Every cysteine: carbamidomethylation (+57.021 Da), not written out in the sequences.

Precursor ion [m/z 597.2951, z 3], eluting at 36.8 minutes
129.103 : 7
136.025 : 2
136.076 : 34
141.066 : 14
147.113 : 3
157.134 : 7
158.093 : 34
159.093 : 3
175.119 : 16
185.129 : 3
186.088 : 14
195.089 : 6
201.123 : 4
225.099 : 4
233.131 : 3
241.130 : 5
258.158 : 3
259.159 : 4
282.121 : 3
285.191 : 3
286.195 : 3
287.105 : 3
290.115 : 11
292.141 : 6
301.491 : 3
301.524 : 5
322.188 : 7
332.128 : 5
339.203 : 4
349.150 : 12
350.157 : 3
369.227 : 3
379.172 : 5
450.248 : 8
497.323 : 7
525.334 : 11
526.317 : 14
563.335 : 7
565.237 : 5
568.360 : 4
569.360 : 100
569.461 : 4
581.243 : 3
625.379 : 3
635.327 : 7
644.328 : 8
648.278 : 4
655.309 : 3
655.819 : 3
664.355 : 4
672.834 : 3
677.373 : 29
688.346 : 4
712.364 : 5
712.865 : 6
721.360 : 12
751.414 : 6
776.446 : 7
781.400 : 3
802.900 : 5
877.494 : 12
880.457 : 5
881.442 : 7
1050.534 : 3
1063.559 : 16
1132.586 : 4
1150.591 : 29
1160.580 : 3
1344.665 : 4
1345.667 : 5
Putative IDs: {"NAYPGHSGETVNLQFR": "99%"}
Mods: none; Calculated mass: 1788.8543 Da; Error: +5.1 ppm; Share of listed intensity explained: 53%; Bond coverage: 13 of 15; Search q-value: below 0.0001; From protein: TerD family protein (OGH68_24290, A0ABY6IBB1); Position in protein: 532-547; Protein's organism: Streptomyces peucetius; Order not shown by the fragments: N1-A2, G8-E9
Interpreted peaks:
ion	m/z
Y immonium	136.076
a(2)	158.093
y(1)	175.119
b(2)	186.088
internal GH	195.089
internal TV	201.123
internal HS	225.099
internal GHS	282.121
internal PGH	292.141
y(2)	322.188
b(3)-NH3	332.128
b(3)	349.150
internal PGHS	379.172
y(3)	450.248
y(4)	563.335
internal PGHSGE	565.237
y(11)-H2O^2	635.327
y(11)^2	644.328
y(12)^2	672.834
y(5)	677.373
y(13)-H2O^2	712.364
y(13)-H2O^2 M+1	712.865
y(13)^2	721.360
y(6)	776.446
y(14)^2	802.900
y(7)	877.494
y(9)	1063.559
y(10)-H2O	1132.586
y(10)	1150.591
y(12)	1344.665
y(12) M+1	1345.667

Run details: Organism(s): Streptomyces peucetius subsp. caesius. Peptides were generated by digestion with trypsin. The peptide ions were fragmented by HCD; the mass spectrometer was Q Exactive HF.